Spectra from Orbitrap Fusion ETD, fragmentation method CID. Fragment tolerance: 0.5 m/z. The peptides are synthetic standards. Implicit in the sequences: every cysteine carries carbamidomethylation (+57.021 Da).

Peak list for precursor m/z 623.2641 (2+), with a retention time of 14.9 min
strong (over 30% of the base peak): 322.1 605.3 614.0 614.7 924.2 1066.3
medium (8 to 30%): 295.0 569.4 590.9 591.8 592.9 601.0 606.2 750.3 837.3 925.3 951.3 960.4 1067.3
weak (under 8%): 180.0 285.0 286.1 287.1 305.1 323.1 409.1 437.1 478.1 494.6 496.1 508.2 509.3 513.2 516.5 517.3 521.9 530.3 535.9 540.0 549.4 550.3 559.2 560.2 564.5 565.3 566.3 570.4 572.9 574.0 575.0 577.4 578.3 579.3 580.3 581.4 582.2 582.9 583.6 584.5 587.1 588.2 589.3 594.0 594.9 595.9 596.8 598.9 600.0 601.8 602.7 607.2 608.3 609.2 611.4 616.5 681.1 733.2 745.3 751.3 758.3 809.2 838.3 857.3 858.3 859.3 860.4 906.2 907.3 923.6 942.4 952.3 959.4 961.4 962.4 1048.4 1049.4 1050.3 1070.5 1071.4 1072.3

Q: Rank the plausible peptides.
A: (+42.01)-HDNSQGQDFR, fairly confident, 85%

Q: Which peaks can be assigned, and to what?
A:
322.1	y2
437.1	y3
565.3	y4
750.3	y6
837.3	y7
951.3	y8
1066.3	y9
180.0	b1
295.0	b2
409.1	b3
496.1	b4
681.1	b6
809.2	b7
924.2	b8
1071.4	b9
305.1	y2-NH3
1048.4	y9-H2O
478.1	b4-H2O
906.2	b8-H2O
614.0	prec-H2O++
751.3	y6 iso1
838.3	y7 iso1
925.3	b8 iso1
952.3	y8 iso1
1067.3	y9 iso1
1072.3	b9 iso1

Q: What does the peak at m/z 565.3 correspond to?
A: The identity of the m/z 565.3 peak is y4: the last 4 residues (QDFR), charge 1+.

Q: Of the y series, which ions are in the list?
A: y2, y3, y4, y6, y7, y8 and y9.

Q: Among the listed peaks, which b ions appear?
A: b1, b2, b3, b4, b6, b7, b8 and b9.